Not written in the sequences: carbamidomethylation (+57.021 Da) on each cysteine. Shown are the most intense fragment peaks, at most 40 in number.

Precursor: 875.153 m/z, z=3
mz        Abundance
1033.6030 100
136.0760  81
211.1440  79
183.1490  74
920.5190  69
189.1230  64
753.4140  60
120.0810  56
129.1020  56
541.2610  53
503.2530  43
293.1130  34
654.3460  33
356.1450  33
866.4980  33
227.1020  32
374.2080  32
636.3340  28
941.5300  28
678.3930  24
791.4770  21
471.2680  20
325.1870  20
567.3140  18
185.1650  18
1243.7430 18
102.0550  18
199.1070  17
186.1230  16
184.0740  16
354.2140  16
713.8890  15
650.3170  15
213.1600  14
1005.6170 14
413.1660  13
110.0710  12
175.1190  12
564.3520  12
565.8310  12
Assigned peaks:
189.1230  y2 +IG
941.5300  y9
471.2680  y9^2
186.1230  b2 +KG
354.2140  b4 +PA
564.3520  b6 +PL
678.3930  b7 +N
791.4770  b8 +L
920.5190  b9 +E
1033.6030  b10 +I
565.8310  b11^2 +P
1243.7430  b12 +L
183.1490  int. PL-CO
185.1650  int. LV-CO
199.1070  int. PE-CO
211.1440  int. PL
213.1600  int. LV
227.1020  int. PE
293.1130  int. YE
325.1870  int. PLN
356.1450  int. PEE
374.2080  int. PLY
413.1660  int. PEEG
503.2530  int. PLYE
541.2610  int. PEEGK
567.3140  int. PLNLE
650.3170  int. PLYEF
654.3460  int. PEEGKL
102.0550  immonium E
120.0810  immonium F
136.0760  immonium Y
Matches:
- KGPAPLNLEIPLYEFPEEGKLVIG - high
Monoisotopic mass: 2622.4309 Da
Matched intensity: 82%
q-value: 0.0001
Source protein: Cytochrome b-c1 complex subunit Rieske, mitochondrial (fes-1, P07056)
Protein positions: 208-231
Protein's organism: Neurospora crassa
Stretches of unproven order: K1-G2, P3-A4, P5-L6, Y13-F15, P16-V22, I23-G24

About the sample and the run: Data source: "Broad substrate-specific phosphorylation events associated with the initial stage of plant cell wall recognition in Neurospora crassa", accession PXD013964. Sample from Neurospora crassa. Experimental condition: strain: FGSC 2489; genotype: wild type; medium: Vogel's salts, pre-grown on 2% sucrose; treatment: glucomannodextrins; dose: 2 mM; time: 2 minute. Protease for the digest: trypsin. Mass spectrometer used: Q Exactive.